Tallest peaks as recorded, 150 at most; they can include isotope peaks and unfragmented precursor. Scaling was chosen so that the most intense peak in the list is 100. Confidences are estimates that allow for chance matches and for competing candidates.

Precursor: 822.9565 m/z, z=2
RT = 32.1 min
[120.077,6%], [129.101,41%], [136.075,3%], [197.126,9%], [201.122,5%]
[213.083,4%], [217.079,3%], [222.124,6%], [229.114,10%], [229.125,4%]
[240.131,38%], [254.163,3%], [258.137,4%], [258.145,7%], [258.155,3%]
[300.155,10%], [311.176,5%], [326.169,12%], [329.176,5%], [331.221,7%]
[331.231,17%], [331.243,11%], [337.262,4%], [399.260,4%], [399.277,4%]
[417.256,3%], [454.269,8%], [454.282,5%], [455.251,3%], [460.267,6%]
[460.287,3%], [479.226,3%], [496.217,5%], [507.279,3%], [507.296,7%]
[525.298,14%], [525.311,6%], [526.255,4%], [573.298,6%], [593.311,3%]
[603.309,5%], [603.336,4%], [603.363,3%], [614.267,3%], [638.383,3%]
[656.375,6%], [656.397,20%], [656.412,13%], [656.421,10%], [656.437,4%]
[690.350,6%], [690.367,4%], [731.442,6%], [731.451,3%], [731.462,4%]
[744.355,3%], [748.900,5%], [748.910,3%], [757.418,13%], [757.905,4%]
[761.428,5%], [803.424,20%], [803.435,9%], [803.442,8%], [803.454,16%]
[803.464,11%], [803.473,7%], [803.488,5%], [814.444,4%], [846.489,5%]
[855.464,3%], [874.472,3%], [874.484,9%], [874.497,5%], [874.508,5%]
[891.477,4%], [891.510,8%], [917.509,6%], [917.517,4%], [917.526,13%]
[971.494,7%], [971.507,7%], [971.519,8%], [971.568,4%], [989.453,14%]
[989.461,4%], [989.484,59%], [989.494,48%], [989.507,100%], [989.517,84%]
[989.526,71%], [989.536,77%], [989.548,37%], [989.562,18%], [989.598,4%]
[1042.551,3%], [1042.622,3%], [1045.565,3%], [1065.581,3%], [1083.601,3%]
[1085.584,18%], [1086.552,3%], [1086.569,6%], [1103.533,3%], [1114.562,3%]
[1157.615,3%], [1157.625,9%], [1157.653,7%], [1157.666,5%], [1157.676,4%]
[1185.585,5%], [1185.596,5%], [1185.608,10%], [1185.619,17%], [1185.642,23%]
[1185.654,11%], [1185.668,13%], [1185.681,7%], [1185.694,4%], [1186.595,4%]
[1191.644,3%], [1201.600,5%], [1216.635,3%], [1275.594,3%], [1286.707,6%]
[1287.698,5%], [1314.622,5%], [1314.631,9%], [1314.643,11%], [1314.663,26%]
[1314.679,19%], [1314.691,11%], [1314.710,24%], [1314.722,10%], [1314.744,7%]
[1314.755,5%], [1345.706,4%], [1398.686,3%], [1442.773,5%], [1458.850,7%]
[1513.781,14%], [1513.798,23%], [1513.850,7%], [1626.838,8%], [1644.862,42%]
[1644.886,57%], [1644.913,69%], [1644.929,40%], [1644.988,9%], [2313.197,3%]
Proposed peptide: ADLFRGTLDPVEKAL
Assignment confidence: near certain
Mods: none
Mass error: +6.2 ppm
Bond coverage: 10 of 14
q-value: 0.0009
Protein: Heat shock cognate 71 kDa protein (HSPA8, P11142)
Protein's organism: Homo sapiens
Precursor neutral mass: 1643.898 Da
Residues whose order the peaks leave open: A1-D2, F4-R5, G6-L8
Fragment annotation: y3 at 331.231 | y4 at 460.267 | y6 at 656.397 | y10 at 1042.551 | y12 at 1345.706 | y13 at 1458.850 | b3 at 300.155 | b5 at 603.309 | b8 at 874.484 | b9 at 989.507 | b10 at 1086.569 | b11 at 1185.619 | b11 2+ at 593.311 | b12 at 1314.663 | b13 at 1442.773 | b14 at 1513.798 | b14 2+ at 757.418 | y6-H2O at 638.383 | b7-NH3 at 744.355 | b9-H2O at 971.494 | b14-NH3 2+ at 748.900 | a8 at 846.489 | a11 at 1157.625 | parent-NH3 2+ at 814.444 | parent at 1644.886

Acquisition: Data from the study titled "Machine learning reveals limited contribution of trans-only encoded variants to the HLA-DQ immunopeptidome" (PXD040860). Derived from Homo sapiens. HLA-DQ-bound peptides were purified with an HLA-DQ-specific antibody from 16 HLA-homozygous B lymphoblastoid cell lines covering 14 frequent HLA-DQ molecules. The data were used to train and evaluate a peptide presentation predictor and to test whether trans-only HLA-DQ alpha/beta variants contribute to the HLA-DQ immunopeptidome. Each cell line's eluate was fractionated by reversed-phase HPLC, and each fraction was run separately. Recorded for this sample: run type: fraction series; strain: IHW09063; material: HLA-homozygous B lymphoblastoid cells; medium: RPMI with 15% fetal bovine serum and sodium pyruvate; extract: HLA-DQ-bound peptides (SPVL3 antibody affinity eluate); fraction: RP-HPLC fraction 23. No protease step here; the peptides were measured undigested. The experiment used TripleTOF 5600 as its mass spectrometer.